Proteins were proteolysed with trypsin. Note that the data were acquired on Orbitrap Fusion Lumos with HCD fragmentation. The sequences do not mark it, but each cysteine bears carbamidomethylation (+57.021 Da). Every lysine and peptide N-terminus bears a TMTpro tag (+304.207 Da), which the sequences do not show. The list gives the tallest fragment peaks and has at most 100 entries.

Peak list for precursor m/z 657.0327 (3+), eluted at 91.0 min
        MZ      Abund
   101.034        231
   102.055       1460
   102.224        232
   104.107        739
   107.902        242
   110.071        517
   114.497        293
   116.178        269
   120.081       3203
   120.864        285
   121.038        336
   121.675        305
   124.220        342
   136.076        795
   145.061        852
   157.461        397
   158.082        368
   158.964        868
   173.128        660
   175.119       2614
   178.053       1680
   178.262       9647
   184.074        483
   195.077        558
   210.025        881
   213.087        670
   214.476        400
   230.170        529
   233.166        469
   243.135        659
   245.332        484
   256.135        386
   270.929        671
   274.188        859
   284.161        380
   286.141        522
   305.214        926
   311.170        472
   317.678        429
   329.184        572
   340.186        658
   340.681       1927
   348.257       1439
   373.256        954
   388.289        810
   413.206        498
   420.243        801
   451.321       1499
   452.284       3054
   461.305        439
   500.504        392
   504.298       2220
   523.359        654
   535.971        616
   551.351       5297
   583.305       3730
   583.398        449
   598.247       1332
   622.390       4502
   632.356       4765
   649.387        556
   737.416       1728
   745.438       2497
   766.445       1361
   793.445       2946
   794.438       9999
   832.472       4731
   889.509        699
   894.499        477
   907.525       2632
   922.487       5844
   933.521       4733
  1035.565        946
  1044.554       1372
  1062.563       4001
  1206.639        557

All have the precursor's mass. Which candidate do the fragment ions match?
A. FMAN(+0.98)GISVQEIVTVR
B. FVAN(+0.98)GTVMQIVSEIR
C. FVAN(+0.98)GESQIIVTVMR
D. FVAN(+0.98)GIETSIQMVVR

Result: D, FVAN(+0.98)GIETSIQMVVR. Matched b and y ions: 3 for A, 6 for B, 6 for C and 15 for D.

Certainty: 99%
Peak identities:
- 794.438: b5
- 551.351: b2
- 632.356: y5
- 933.521: y8
- 832.472: y7
- 622.390: b3
- 1062.563: y9
- 120.081: imm(F)
- 452.284: b1
- 907.525: b6
- 175.119: y1
- 745.438: y6
- 504.298: y4
- 737.416: b4
- 102.055: imm(E)
- 1044.554: y9-H2O
- 766.445: a5
- 373.256: y3
- 305.214: tag ion
- 274.188: y2
- 889.509: b6-H2O
- 243.135: int(IE)
- 523.359: a2
- 329.184: int(SIQ)
- 1206.639: b9-H2O
- 286.141: int(VAN(+0.98))
- 311.170: int(SIQ-H2O)